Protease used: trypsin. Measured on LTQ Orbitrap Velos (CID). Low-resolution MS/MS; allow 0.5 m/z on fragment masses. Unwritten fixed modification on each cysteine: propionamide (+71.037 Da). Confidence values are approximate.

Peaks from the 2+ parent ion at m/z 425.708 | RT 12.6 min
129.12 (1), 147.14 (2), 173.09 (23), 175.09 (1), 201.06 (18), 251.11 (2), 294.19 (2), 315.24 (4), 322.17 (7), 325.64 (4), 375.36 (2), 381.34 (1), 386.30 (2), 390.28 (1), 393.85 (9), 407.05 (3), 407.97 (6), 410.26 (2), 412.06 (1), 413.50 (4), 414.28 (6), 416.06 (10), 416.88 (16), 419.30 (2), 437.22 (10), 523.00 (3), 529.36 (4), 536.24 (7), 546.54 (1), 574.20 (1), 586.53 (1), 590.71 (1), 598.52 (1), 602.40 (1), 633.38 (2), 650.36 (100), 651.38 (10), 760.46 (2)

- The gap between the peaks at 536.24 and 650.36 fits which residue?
  The gap amounts to 114.12; the matching residue is asparagine (N) at residue mass 114.04.

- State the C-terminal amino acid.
  The residue is arginine (R).

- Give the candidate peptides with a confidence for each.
    TVNVDM[Oxidation]R: confident

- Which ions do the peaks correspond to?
  m/z 322.17: y2 +M[Oxidation]R
m/z 437.22: y3 +D
m/z 536.24: y4 +V
m/z 650.36: y5 +N
m/z 325.64: y5²⁺
m/z 201.06: b2 +TV
m/z 315.24: b3 +N
m/z 414.28: b4 +V
m/z 529.36: b5 +D
m/z 419.30: y3-H2O
m/z 173.09: a2
m/z 386.30: a4
m/z 416.88: precursor-H2O²⁺
m/z 651.38: y5 M+1

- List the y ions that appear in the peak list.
  y2, y3, y4 and y5.

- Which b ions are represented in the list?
  b2, b3, b4 and b5.